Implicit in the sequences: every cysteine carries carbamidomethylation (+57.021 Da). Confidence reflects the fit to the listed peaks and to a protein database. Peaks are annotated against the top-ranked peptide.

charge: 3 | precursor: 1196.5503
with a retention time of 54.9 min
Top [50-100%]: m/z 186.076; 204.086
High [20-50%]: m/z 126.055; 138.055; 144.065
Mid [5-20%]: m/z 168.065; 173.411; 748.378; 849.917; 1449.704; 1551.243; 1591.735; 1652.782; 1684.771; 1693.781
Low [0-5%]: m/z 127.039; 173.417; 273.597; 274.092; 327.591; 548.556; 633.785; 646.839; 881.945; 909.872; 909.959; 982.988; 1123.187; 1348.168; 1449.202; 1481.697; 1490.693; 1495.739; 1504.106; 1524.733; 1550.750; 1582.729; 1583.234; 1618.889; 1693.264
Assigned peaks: -
First choice: no peptide assigned
Observed mass: 3586.629 Da

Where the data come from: This sample is of Homo sapiens origin. Peptides were generated by digestion with trypsin. Acquired on Orbitrap Fusion with HCD.